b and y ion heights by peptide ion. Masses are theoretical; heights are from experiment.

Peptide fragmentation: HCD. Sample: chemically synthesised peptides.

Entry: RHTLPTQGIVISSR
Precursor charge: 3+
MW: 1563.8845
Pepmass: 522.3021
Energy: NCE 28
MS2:
561.336 <1000> y(5)
508.299 <884> b(4)
731.441 <782> y(7)
446.243 <768> b(8)^2
462.267 <565> y(4)
891.480 <365> b(8)
529.304 <321> y(10)^2
349.183 <277> y(3)
502.785 <231> b(9)^2
175.119 <197> y(1)
417.733 <149> b(7)^2
674.420 <148> y(6)
859.500 <137> y(8)
706.399 <128> b(6)
1004.564 <108> b(9)
552.320 <106> b(10)^2
353.703 <104> b(6)^2
395.215 <101> b(3)
960.547 <99> y(9)
834.458 <83> b(7)
281.171 <66> y(5)^2
254.653 <65> b(4)^2
303.180 <60> b(5)^2
262.151 <53> y(2)

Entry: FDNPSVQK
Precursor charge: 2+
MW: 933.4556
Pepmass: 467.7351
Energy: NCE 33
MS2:
558.325 <1000> y(5)
263.103 <505> b(2)
672.367 <491> y(6)
787.394 <405> y(7)
147.113 <306> y(1)
275.171 <241> y(2)
461.272 <163> y(4)
374.240 <162> y(3)
279.666 <123> y(5)^2
377.146 <103> b(3)

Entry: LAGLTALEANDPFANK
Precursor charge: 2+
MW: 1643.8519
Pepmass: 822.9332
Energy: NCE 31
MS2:
576.314 <1000> y(5)
242.150 <774> b(3)
1005.464 <515> y(9)
876.421 <332> y(8)
1118.548 <319> y(10)
1290.632 <294> y(12)
185.128 <268> b(2)
1189.585 <243> y(11)
527.319 <210> b(6)
261.156 <196> y(2)
805.384 <191> y(7)
147.113 <166> y(1)
332.193 <148> y(3)
691.341 <116> y(6)
456.282 <88> b(5)
766.391 <70> y(15)^2
355.234 <55> b(4)

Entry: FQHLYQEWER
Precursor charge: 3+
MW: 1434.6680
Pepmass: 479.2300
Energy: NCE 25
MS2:
490.241 <1000> y(3)
619.283 <902> y(4)
304.162 <326> y(2)
413.193 <318> b(3)
526.277 <301> b(4)
747.342 <258> y(5)
689.341 <228> b(5)
175.119 <218> y(1)
409.203 <179> b(6)^2
580.778 <113> y(8)^2
345.174 <95> b(5)^2
817.399 <94> b(6)
473.725 <89> b(7)^2
245.624 <87> y(3)^2
946.442 <68> b(7)
374.175 <65> y(5)^2
455.706 <47> y(6)^2
910.405 <46> y(6)
276.134 <40> b(2)
644.807 <37> y(9)^2
263.642 <22> b(4)^2
1023.489 <19> y(7)
310.145 <14> y(4)^2
566.764 <11> b(8)^2
512.248 <8> y(7)^2
207.100 <6> b(3)^2
1132.521 <2> b(8)

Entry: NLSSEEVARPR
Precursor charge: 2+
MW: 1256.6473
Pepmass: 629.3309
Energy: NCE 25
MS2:
228.134 <1000> b(2)
272.172 <920> y(2)
986.490 <817> b(9)
515.767 <788> y(9)^2
598.378 <574> y(5)
1030.528 <522> y(9)
364.214 <437> y(6)^2
727.421 <409> y(6)
572.309 <397> y(10)^2
660.284 <347> b(6)
943.496 <306> y(8)
175.119 <305> y(1)
472.251 <217> y(8)^2
428.273 <215> y(3)
499.310 <191> y(4)
531.241 <153> b(5)
1083.543 <144> b(10)
759.352 <135> b(7)
315.166 <125> b(3)
428.735 <113> y(7)^2
856.464 <106> y(7)
299.693 <94> y(5)^2

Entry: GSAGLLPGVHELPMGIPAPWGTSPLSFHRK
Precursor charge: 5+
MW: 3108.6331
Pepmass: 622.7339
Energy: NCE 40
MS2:
706.875 <1000> y(12)^2
884.510 <756> y(7)
471.586 <741> y(12)^3
674.373 <710> y(5)
1129.611 <705> y(10)
658.349 <621> y(11)^2
565.309 <606> y(10)^2
565.311 <606> y(15)^3
442.759 <511> y(7)^2
440.273 <389> y(3)
587.341 <356> y(4)
273.119 <325> b(4)
971.542 <304> y(8)
386.203 <281> b(5)
303.214 <262> y(2)
486.275 <244> y(8)^2
1131.616 <244> b(12)
145.061 <235> b(2)
566.311 <204> b(12)^2
1315.691 <197> y(11)
787.457 <195> y(6)
147.113 <177> y(1)
1072.590 <158> y(9)
216.098 <155> b(3)
499.287 <137> b(6)
742.394 <133> y(13)^2
790.920 <109> y(14)^2
337.690 <104> y(5)^2
294.174 <93> y(4)^2
708.869 <91> b(15)^2
1416.730 <87> b(15)
1018.532 <86> b(11)
1412.743 <86> y(12)
536.799 <85> y(9)^2
509.769 <52> b(11)^2
614.838 <44> b(13)^2
765.411 <42> b(16)^2
1019.533 <42> b(21)^2
752.430 <35> b(9)
495.265 <33> y(13)^3
220.640 <31> y(3)^2
660.349 <28> y(18)^3
394.232 <24> y(6)^2

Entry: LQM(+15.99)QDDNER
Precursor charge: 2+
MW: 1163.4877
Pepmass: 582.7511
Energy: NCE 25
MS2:
923.352 <1000> y(7)
242.150 <614> b(2)
526.209 <345> y(8)^2
776.317 <300> y(6)
462.180 <293> y(7)^2
533.231 <163> y(4)
648.258 <159> y(5)
389.185 <106> b(3)
418.204 <91> y(3)
175.119 <62> y(1)
632.271 <39> b(5)
304.162 <16> y(2)
747.298 <12> b(6)

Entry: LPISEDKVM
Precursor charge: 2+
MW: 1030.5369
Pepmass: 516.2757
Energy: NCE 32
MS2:
459.734 <1000> y(8)^2
708.323 <675> y(6)
211.144 <506> b(2)
821.407 <307> y(7)
150.058 <236> y(1)
918.460 <191> y(8)
783.425 <156> b(7)
249.127 <104> y(2)
655.330 <81> b(6)
492.249 <80> y(4)
621.291 <64> y(5)
377.222 <63> y(3)
324.228 <59> b(3)
882.493 <58> b(8)
441.750 <40> b(8)^2
411.260 <27> b(4)
540.303 <26> b(5)
392.216 <14> b(7)^2
411.207 <12> y(7)^2

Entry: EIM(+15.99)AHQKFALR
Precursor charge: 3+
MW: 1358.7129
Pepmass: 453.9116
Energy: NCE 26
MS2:
559.300 <1000> y(9)^2
485.783 <674> y(8)^2
450.264 <409> y(7)^2
506.309 <355> y(4)
359.240 <225> y(3)
381.735 <87> y(6)^2
615.842 <68> y(10)^2
317.705 <67> y(5)^2
762.462 <61> y(6)
634.404 <57> y(5)
253.658 <57> y(4)^2
288.203 <55> y(2)
175.119 <55> y(1)
243.134 <50> b(2)
390.169 <14> b(3)
598.265 <8> b(5)
593.308 <7> b(10)^2
899.521 <6> y(7)
726.324 <5> b(6)
501.247 <3> b(8)^2
970.558 <3> y(8)
854.419 <3> b(7)
461.206 <3> b(4)

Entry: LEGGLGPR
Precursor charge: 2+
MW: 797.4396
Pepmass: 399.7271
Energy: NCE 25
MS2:
556.320 <1000> y(6)
685.363 <308> y(7)
243.134 <291> b(2)
329.193 <130> y(3)
175.119 <128> y(1)
442.277 <56> y(4)
272.172 <43> y(2)
499.299 <40> y(5)
357.177 <34> b(4)

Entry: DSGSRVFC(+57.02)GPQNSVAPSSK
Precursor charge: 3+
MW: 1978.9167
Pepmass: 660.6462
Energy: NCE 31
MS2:
418.230 <1000> y(4)
966.410 <769> b(9)
489.267 <539> y(5)
789.410 <456> y(8)
749.358 <390> b(7)
909.388 <375> b(8)
675.367 <361> y(7)
588.335 <271> y(6)
234.145 <190> y(2)
147.113 <178> y(1)
507.764 <173> y(10)^2
602.289 <162> b(6)
503.221 <140> b(5)
1191.521 <121> b(11)
596.264 <104> b(11)^2
917.469 <99> y(9)
696.802 <97> b(13)^2
532.235 <85> b(10)^2
889.436 <85> y(17)^2
203.066 <82> b(2)
1014.521 <78> y(10)
321.177 <68> y(3)
653.286 <60> b(12)^2
1071.543 <57> y(11)
483.709 <53> b(9)^2
1063.463 <38> b(10)

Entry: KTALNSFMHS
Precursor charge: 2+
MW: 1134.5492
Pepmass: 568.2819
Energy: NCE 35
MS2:
243.109 <1000> y(2)
374.149 <248> y(3)
906.414 <235> y(8)
1007.461 <220> y(9)
893.455 <198> b(8)
722.293 <179> y(6)
230.150 <132> b(2)
608.250 <114> y(5)
835.377 <105> y(7)
521.218 <97> y(4)
762.414 <88> b(7)
515.761 <75> b(9)^2
301.187 <49> b(3)
615.346 <46> b(6)
414.271 <39> b(4)
106.050 <25> y(1)
528.314 <18> b(5)
308.177 <6> b(6)^2

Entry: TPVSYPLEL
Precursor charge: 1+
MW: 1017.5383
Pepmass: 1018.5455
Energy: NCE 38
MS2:
385.208 <1000> b(4)
199.108 <967> b(2)
298.176 <793> b(3)
471.281 <581> y(4)
261.145 <160> y(2)
374.229 <133> y(3)
548.271 <84> b(5)
634.345 <75> y(5)
132.102 <65> y(1)

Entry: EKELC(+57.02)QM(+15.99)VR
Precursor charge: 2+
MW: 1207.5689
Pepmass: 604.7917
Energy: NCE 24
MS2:
951.439 <1000> y(7)
709.312 <725> y(5)
822.396 <618> y(6)
540.270 <415> y(8)^2
387.187 <374> b(3)
549.281 <286> y(4)
175.119 <214> y(1)
258.145 <199> b(2)
500.271 <171> b(4)
421.223 <140> y(3)
274.187 <96> y(2)
1034.464 <74> b(8)
660.302 <64> b(5)
935.396 <29> b(7)
788.361 <12> b(6)